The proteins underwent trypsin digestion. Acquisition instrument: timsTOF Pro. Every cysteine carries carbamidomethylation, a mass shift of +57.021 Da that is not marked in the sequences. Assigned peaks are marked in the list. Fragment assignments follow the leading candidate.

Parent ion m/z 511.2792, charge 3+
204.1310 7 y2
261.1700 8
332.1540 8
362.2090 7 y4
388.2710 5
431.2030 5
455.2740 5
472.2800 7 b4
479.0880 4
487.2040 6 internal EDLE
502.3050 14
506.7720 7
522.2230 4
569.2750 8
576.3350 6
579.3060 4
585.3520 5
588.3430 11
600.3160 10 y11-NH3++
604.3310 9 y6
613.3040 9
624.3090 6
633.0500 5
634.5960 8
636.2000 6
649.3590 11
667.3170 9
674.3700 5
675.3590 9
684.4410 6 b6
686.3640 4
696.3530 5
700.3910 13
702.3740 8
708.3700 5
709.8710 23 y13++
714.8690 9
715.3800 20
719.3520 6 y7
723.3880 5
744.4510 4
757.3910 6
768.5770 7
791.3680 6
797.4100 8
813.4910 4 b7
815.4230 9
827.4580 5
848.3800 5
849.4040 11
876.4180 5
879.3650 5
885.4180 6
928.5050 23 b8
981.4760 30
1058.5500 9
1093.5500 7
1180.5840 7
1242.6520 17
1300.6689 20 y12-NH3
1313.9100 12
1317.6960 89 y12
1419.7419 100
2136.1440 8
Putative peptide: ITTRLVEDLEASGK
Posterior probability: 99%
Close rivals: none
Calculated monoisotopic mass: 1530.8253 Da; Explained intensity: 30%; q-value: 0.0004; Measured neutral mass: 1530.816 Da; Order taken from the database: T3-R4, L5-V6, L9-E10, A11-S12, G13-K14